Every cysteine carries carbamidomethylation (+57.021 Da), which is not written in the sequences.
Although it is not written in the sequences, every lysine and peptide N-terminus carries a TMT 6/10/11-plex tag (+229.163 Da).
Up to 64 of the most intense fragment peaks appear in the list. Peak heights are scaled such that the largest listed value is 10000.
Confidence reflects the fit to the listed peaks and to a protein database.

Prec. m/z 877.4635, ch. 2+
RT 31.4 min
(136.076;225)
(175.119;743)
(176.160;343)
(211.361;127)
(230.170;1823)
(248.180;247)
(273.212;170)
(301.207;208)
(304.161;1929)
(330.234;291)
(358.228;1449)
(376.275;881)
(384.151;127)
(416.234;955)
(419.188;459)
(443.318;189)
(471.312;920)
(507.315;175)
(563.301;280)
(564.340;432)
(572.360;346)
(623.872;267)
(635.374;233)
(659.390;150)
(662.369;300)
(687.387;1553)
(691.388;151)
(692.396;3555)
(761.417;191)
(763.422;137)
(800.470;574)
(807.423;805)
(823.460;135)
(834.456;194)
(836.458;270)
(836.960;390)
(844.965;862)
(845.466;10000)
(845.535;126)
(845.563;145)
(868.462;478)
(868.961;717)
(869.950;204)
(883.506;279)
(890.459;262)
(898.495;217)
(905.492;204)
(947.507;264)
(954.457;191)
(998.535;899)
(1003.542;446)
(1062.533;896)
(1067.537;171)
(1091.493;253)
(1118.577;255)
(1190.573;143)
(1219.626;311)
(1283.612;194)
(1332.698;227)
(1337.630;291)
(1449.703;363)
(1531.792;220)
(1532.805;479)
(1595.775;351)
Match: QITDLM(ox)DGAGMK
Confidence in the match: 99%
Intensity explained: 70%; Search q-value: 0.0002; Protein match: Iron-containing alcohol dehydrogenase (DQK91_21595, A0A6P1Z9T4); Protein's organism: Oceanidesulfovibrio marinus; Observed mass: 1752.912 Da; Order not fixed by the main ion series: none
Assignments: 230.170 [intact tag], 330.234 [a1], 358.228 [b1], 376.275 [y1], 443.318 [a2], 471.312 [b2], 507.315 [y2], 564.340 [y3], 572.360 [b3], 635.374 [y4], 659.390 [a4], 687.387 [b4], 692.396 [y5], 800.470 [b5], 807.423 [y6], 845.466 [p-64^2], 868.462 [p-18^2], 868.961 [p-18^2+i], 883.506 [b6-64], 890.459 [y7-64], 947.507 [b6], 954.457 [y7], 998.535 [b7-64], 1003.542 [y8-64], 1062.533 [b7], 1067.537 [y8], 1118.577 [y9-64], 1283.612 [y10], 1332.698 [y11-64]

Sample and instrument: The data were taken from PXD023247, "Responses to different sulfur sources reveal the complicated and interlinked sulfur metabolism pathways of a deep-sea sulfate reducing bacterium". The sample analysed here came from Oceanidesulfovibrio marinus. Sample details: run type: fraction series; strain: CS1; material: cells. For digestion, trypsin was used. Acquisition details: instrument Q Exactive Plus, fragmentation HCD.